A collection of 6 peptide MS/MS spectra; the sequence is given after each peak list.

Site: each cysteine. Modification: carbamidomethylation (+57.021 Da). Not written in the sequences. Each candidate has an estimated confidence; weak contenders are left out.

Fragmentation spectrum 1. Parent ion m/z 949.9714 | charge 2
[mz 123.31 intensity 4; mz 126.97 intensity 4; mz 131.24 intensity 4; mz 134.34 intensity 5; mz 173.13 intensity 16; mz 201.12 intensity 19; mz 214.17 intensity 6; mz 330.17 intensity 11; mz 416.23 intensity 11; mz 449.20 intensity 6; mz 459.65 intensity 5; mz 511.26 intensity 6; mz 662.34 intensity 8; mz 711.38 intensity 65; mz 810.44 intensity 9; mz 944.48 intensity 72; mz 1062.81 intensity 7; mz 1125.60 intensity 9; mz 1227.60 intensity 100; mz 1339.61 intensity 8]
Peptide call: TVELTQPADPANLDSEAK, fairly confident
Observed mass: 1897.928 Da
Residues whose order the peaks leave open: T1-V2, L4-Q6, P7-D9, P10-N12, L13-K18
Interpreted peaks:
[mz 123.31 intensity 4 n/a; mz 126.97 intensity 4 n/a; mz 131.24 intensity 4 n/a; mz 134.34 intensity 5 n/a; mz 173.13 intensity 16 a2; mz 201.12 intensity 19 b2; mz 214.17 intensity 6 n/a; mz 330.17 intensity 11 b3; mz 416.23 intensity 11 n/a; mz 449.20 intensity 6 n/a; mz 459.65 intensity 5 n/a; mz 511.26 intensity 6 internal PANLD; mz 662.34 intensity 8 y6; mz 711.38 intensity 65 n/a; mz 810.44 intensity 9 n/a; mz 944.48 intensity 72 y9; mz 1062.81 intensity 7 n/a; mz 1125.60 intensity 9 n/a; mz 1227.60 intensity 100 y12; mz 1339.61 intensity 8 n/a]

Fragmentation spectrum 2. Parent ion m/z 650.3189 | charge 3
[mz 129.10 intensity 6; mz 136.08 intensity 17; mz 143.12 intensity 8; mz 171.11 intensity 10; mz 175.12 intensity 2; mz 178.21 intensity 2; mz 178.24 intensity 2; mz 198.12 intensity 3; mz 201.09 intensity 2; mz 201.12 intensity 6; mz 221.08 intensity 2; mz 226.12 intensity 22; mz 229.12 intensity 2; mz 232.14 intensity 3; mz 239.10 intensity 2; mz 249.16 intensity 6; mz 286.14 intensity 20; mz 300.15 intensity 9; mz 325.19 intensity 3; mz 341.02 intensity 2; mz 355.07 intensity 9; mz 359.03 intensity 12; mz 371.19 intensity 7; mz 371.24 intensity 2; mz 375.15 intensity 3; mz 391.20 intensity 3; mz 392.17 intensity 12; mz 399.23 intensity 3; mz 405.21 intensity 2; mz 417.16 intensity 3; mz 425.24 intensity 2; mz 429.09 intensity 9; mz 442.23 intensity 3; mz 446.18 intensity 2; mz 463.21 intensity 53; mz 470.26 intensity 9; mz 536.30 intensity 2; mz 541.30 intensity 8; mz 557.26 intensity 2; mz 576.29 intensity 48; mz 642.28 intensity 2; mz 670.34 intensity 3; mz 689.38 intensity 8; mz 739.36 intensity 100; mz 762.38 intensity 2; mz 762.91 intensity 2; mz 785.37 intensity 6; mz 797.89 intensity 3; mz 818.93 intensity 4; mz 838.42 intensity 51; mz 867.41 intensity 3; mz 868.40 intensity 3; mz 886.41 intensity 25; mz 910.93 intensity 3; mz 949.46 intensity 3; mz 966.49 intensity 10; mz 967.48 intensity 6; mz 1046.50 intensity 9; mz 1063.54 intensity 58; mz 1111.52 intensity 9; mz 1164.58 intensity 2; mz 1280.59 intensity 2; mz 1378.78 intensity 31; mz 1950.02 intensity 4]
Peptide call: VADLAAEDTPQVYLACGR, confident
Observed mass: 1947.935 Da
Residues whose order the peaks leave open: V1-A2
Interpreted peaks:
[mz 129.10 intensity 6 n/a; mz 136.08 intensity 17 imm(Y); mz 143.12 intensity 8 a2; mz 171.11 intensity 10 b2; mz 175.12 intensity 2 y1; mz 178.21 intensity 2 n/a; mz 178.24 intensity 2 n/a; mz 198.12 intensity 3 internal PQ-CO; mz 201.09 intensity 2 internal AE; mz 201.12 intensity 6 internal DL-CO; mz 221.08 intensity 2 n/a; mz 226.12 intensity 22 internal PQ; mz 229.12 intensity 2 internal DL; mz 232.14 intensity 3 y2; mz 239.10 intensity 2 n/a; mz 249.16 intensity 6 n/a; mz 286.14 intensity 20 b3; mz 300.15 intensity 9 internal ADL; mz 325.19 intensity 3 internal PQV; mz 341.02 intensity 2 n/a; mz 355.07 intensity 9 n/a; mz 359.03 intensity 12 n/a; mz 371.19 intensity 7 internal ADLA; mz 371.24 intensity 2 n/a; mz 375.15 intensity 3 y3-NH3; mz 391.20 intensity 3 internal QVY; mz 392.17 intensity 12 y3; mz 399.23 intensity 3 b4; mz 405.21 intensity 2 n/a; mz 417.16 intensity 3 internal AEDT; mz 425.24 intensity 2 n/a; mz 429.09 intensity 9 n/a; mz 442.23 intensity 3 n/a; mz 446.18 intensity 2 y4-NH3; mz 463.21 intensity 53 y4; mz 470.26 intensity 9 b5; mz 536.30 intensity 2 n/a; mz 541.30 intensity 8 b6; mz 557.26 intensity 2 n/a; mz 576.29 intensity 48 y5; mz 642.28 intensity 2 n/a; mz 670.34 intensity 3 b7; mz 689.38 intensity 8 n/a; mz 739.36 intensity 100 y6; mz 762.38 intensity 2 n/a; mz 762.91 intensity 2 n/a; mz 785.37 intensity 6 b8; mz 797.89 intensity 3 n/a; mz 818.93 intensity 4 n/a; mz 838.42 intensity 51 y7; mz 867.41 intensity 3 n/a; mz 868.40 intensity 3 b9-H2O; mz 886.41 intensity 25 b9; mz 910.93 intensity 3 n/a; mz 949.46 intensity 3 y8-NH3; mz 966.49 intensity 10 y8; mz 967.48 intensity 6 n/a; mz 1046.50 intensity 9 y9-NH3; mz 1063.54 intensity 58 y9; mz 1111.52 intensity 9 b11; mz 1164.58 intensity 2 y10; mz 1280.59 intensity 2 n/a; mz 1378.78 intensity 31 n/a; mz 1950.02 intensity 4 n/a]

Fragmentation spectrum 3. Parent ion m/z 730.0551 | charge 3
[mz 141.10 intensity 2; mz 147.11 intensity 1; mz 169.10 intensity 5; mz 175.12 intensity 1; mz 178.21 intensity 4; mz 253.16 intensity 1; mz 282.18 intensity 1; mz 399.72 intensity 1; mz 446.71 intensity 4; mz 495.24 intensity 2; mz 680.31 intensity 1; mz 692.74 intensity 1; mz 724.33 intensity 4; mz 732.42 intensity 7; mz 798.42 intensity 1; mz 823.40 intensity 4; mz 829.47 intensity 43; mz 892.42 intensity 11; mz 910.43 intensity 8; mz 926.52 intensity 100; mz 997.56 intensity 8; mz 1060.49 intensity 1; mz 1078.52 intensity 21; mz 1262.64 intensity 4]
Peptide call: APAGSGPADVSPALAPPGGAFRPK, fairly confident
Observed mass: 2187.143 Da
Residues whose order the peaks leave open: A1-P2, A3-D9, P12-A13, G18-P23
Interpreted peaks:
[mz 141.10 intensity 2 a2; mz 147.11 intensity 1 y1; mz 169.10 intensity 5 b2; mz 175.12 intensity 1 n/a; mz 178.21 intensity 4 n/a; mz 253.16 intensity 1 n/a; mz 282.18 intensity 1 internal PAL; mz 399.72 intensity 1 n/a; mz 446.71 intensity 4 n/a; mz 495.24 intensity 2 n/a; mz 680.31 intensity 1 n/a; mz 692.74 intensity 1 n/a; mz 724.33 intensity 4 b9; mz 732.42 intensity 7 y7; mz 798.42 intensity 1 n/a; mz 823.40 intensity 4 b10; mz 829.47 intensity 43 y8; mz 892.42 intensity 11 b11-H2O; mz 910.43 intensity 8 b11; mz 926.52 intensity 100 y9; mz 997.56 intensity 8 y10; mz 1060.49 intensity 1 n/a; mz 1078.52 intensity 21 b13; mz 1262.64 intensity 4 b15]

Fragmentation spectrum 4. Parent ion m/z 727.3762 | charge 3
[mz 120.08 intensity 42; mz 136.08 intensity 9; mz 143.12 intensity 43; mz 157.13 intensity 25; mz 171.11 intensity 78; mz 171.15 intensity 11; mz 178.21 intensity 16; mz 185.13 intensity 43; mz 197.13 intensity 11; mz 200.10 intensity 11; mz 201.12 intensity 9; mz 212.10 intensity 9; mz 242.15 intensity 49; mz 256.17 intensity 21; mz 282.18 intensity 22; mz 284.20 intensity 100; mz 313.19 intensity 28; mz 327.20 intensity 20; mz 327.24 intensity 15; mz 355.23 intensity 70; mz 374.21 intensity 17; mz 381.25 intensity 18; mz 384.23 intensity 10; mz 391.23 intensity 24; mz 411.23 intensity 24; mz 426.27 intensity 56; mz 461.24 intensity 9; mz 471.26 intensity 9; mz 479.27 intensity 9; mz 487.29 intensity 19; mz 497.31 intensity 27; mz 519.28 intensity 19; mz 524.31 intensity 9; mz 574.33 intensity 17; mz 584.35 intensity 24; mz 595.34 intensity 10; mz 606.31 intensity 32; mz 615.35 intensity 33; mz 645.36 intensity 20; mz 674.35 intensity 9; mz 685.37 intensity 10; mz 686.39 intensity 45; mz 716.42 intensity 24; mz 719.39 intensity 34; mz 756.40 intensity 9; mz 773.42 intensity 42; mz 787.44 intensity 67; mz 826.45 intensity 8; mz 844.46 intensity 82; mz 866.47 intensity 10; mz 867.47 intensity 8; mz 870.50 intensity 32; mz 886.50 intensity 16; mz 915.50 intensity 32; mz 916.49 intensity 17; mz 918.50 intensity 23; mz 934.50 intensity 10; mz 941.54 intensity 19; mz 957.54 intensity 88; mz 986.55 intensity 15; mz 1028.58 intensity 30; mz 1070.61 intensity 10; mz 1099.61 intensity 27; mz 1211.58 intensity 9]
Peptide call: VVTLCLSPVEDTFLSGSLDK, fairly confident
Observed mass: 2179.107 Da
Residues whose order the peaks leave open: V1-L6, P8-V9, E10-T12, G16-K20
Interpreted peaks:
[mz 120.08 intensity 42 imm(F); mz 136.08 intensity 9 n/a; mz 143.12 intensity 43 n/a; mz 157.13 intensity 25 n/a; mz 171.11 intensity 78 n/a; mz 171.15 intensity 11 a2; mz 178.21 intensity 16 n/a; mz 185.13 intensity 43 n/a; mz 197.13 intensity 11 n/a; mz 200.10 intensity 11 n/a; mz 201.12 intensity 9 n/a; mz 212.10 intensity 9 n/a; mz 242.15 intensity 49 n/a; mz 256.17 intensity 21 n/a; mz 282.18 intensity 22 b3-H2O; mz 284.20 intensity 100 n/a; mz 313.19 intensity 28 n/a; mz 327.20 intensity 20 n/a; mz 327.24 intensity 15 n/a; mz 355.23 intensity 70 n/a; mz 374.21 intensity 17 n/a; mz 381.25 intensity 18 n/a; mz 384.23 intensity 10 n/a; mz 391.23 intensity 24 n/a; mz 411.23 intensity 24 n/a; mz 426.27 intensity 56 n/a; mz 461.24 intensity 9 n/a; mz 471.26 intensity 9 n/a; mz 479.27 intensity 9 n/a; mz 487.29 intensity 19 n/a; mz 497.31 intensity 27 n/a; mz 519.28 intensity 19 y5; mz 524.31 intensity 9 n/a; mz 574.33 intensity 17 n/a; mz 584.35 intensity 24 n/a; mz 595.34 intensity 10 n/a; mz 606.31 intensity 32 y6; mz 615.35 intensity 33 n/a; mz 645.36 intensity 20 n/a; mz 674.35 intensity 9 n/a; mz 685.37 intensity 10 n/a; mz 686.39 intensity 45 b6; mz 716.42 intensity 24 n/a; mz 719.39 intensity 34 y7; mz 756.40 intensity 9 n/a; mz 773.42 intensity 42 b7; mz 787.44 intensity 67 n/a; mz 826.45 intensity 8 n/a; mz 844.46 intensity 82 n/a; mz 866.47 intensity 10 y8; mz 867.47 intensity 8 n/a; mz 870.50 intensity 32 n/a; mz 886.50 intensity 16 n/a; mz 915.50 intensity 32 n/a; mz 916.49 intensity 17 n/a; mz 918.50 intensity 23 n/a; mz 934.50 intensity 10 n/a; mz 941.54 intensity 19 n/a; mz 957.54 intensity 88 n/a; mz 986.55 intensity 15 n/a; mz 1028.58 intensity 30 n/a; mz 1070.61 intensity 10 n/a; mz 1099.61 intensity 27 n/a; mz 1211.58 intensity 9 y11]

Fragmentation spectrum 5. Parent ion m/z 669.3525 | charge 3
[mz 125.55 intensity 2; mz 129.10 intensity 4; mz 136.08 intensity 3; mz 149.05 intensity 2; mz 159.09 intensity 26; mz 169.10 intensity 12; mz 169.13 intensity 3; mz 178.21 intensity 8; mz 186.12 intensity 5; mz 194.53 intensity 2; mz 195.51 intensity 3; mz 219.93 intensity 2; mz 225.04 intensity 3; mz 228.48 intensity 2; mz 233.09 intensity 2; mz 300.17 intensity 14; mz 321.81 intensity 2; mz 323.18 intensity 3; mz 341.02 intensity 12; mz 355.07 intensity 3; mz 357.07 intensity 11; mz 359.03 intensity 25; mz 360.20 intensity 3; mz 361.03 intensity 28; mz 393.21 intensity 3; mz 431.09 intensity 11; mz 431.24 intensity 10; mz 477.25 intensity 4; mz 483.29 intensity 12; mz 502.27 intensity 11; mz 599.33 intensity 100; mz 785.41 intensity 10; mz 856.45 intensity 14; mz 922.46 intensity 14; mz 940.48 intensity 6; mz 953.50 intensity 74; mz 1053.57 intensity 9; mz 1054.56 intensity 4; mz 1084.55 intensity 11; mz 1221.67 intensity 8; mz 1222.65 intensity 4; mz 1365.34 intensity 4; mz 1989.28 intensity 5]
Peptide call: TGKPVPEGSSLPAWPAAGAGR, fairly confident
Observed mass: 2005.036 Da
Residues whose order the peaks leave open: T1-V5, P6-S10, G18-R21
Interpreted peaks:
[mz 125.55 intensity 2 n/a; mz 129.10 intensity 4 n/a; mz 136.08 intensity 3 n/a; mz 149.05 intensity 2 n/a; mz 159.09 intensity 26 imm(W); mz 169.10 intensity 12 internal PA; mz 169.13 intensity 3 n/a; mz 178.21 intensity 8 n/a; mz 186.12 intensity 5 internal GK; mz 194.53 intensity 2 n/a; mz 195.51 intensity 3 n/a; mz 219.93 intensity 2 n/a; mz 225.04 intensity 3 n/a; mz 228.48 intensity 2 n/a; mz 233.09 intensity 2 n/a; mz 300.17 intensity 14 y7²⁺; mz 321.81 intensity 2 n/a; mz 323.18 intensity 3 n/a; mz 341.02 intensity 12 n/a; mz 355.07 intensity 3 n/a; mz 357.07 intensity 11 n/a; mz 359.03 intensity 25 n/a; mz 360.20 intensity 3 y4; mz 361.03 intensity 28 n/a; mz 393.21 intensity 3 y8²⁺; mz 431.09 intensity 11 n/a; mz 431.24 intensity 10 y5; mz 477.25 intensity 4 y10²⁺; mz 483.29 intensity 12 b5; mz 502.27 intensity 11 y6; mz 599.33 intensity 100 y7; mz 785.41 intensity 10 y8; mz 856.45 intensity 14 y9; mz 922.46 intensity 14 b10-H2O; mz 940.48 intensity 6 b10; mz 953.50 intensity 74 y10; mz 1053.57 intensity 9 b11; mz 1054.56 intensity 4 n/a; mz 1084.55 intensity 11 n/a; mz 1221.67 intensity 8 n/a; mz 1222.65 intensity 4 y13-H2O; mz 1365.34 intensity 4 n/a; mz 1989.28 intensity 5 n/a]

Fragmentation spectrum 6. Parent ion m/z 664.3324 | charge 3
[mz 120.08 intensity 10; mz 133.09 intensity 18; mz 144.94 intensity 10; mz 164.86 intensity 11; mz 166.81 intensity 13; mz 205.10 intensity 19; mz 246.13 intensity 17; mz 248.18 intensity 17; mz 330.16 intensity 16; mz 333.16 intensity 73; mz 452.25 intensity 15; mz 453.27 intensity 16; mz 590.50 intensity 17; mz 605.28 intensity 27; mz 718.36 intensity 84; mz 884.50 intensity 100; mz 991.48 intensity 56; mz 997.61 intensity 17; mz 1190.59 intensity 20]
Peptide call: IDTMIVQAQCLLDDLDK, fairly confident
Observed mass: 1989.975 Da
Residues whose order the peaks leave open: I1-T3, M4-Q7, A8-Q9, C10-L11, D13-K17
Interpreted peaks:
[mz 120.08 intensity 10 n/a; mz 133.09 intensity 18 n/a; mz 144.94 intensity 10 n/a; mz 164.86 intensity 11 n/a; mz 166.81 intensity 13 n/a; mz 205.10 intensity 19 n/a; mz 246.13 intensity 17 n/a; mz 248.18 intensity 17 n/a; mz 330.16 intensity 16 b3; mz 333.16 intensity 73 n/a; mz 452.25 intensity 15 n/a; mz 453.27 intensity 16 n/a; mz 590.50 intensity 17 n/a; mz 605.28 intensity 27 y5; mz 718.36 intensity 84 y6; mz 884.50 intensity 100 n/a; mz 991.48 intensity 56 y8; mz 997.61 intensity 17 n/a; mz 1190.59 intensity 20 y10]

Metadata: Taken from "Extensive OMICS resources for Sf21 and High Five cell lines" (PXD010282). Species listed for the study: Spodoptera frugiperda and Trichoplusia ni. Cleavage enzyme: trypsin. The software merged each recognised isotope cluster into one peak at charge 1.